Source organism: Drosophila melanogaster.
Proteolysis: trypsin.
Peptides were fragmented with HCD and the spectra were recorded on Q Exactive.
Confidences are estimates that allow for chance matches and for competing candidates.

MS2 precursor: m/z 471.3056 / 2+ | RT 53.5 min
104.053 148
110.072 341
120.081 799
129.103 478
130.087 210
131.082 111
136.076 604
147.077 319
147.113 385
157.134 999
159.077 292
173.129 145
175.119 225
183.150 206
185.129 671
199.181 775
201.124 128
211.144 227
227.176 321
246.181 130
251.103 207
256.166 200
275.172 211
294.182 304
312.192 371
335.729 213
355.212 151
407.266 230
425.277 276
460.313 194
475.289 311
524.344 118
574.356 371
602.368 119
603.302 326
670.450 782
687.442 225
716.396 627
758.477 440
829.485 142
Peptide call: TGIPLTIVK
Match confidence: 99%
Elemental formula: C44H80N10O12
Calculated mass: 940.5957 Da
Matched intensity: 21%
Protein match: Probable arginine--tRNA ligase, cytoplasmic (ArgRS, Q9VXN4)
Measured neutral mass: 940.597 Da
Order taken from the database: T1-G2, P4-L5, T6-I7
Annotated peaks: [(670.450, "y6"), (129.103, "y1-18"), (147.113, "y1"), (159.077, "b2"), (335.729, "y6^2+"), (130.087, "y1-17"), (460.313, "y4"), (246.181, "y2"), (131.082, "a2")]